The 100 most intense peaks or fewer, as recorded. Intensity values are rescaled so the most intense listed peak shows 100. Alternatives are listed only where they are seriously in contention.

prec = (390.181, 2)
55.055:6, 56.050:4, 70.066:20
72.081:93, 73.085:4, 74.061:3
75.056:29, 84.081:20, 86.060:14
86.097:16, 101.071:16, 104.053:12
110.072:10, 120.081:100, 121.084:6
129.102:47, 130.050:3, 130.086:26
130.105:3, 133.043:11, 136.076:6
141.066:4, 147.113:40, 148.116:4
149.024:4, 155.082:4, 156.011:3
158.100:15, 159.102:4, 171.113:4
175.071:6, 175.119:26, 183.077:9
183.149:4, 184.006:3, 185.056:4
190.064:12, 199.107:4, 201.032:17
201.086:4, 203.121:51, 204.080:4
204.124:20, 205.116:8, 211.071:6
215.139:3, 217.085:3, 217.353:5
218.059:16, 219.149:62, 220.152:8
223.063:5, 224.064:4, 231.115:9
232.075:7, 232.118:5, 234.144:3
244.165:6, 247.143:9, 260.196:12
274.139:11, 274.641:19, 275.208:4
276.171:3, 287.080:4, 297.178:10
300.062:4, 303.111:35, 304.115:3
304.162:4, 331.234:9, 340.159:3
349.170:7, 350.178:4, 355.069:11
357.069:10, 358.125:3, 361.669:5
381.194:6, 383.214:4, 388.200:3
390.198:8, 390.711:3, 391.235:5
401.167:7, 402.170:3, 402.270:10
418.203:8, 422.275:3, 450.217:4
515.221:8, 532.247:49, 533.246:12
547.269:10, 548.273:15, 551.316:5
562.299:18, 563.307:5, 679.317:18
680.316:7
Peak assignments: 147.113 y(1) +K; 260.196 y(2) +L; 331.234 y(3) +A; 402.270 y(4) +A; 562.299 y(5) +C(+57.02); 361.669 y(6) 2+ +C(+57.02); 218.059 b(2) +GC(+57.02); 129.102 y(1)-H2O; 130.086 y(1)-NH3; 190.064 a(2); 84.081 imm(K-NH3); 86.097 imm(L/I); 133.043 imm(C(cam)); 130.105 y(1)-H2O 13C; 148.116 y(1) 13C; 563.307 y(5) 13C
Rank 1: GC(+57.02)C(+57.02)AALK, probability 0.90
Modifications: carbamidomethylation on C2 and carbamidomethylation on C3 | Formula: C30H54N10O10S2 | Calculated monoisotopic mass: 778.3466 Da | Intensity explained: 21% | Neutral mass: 778.347 Da

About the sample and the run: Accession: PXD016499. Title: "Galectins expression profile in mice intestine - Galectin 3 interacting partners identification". Sample organism: Mus musculus. The sample: strain: C57BL/6; material: jejunum enterocytes. Enzyme: trypsin. MS/MS fragmentation: HCD.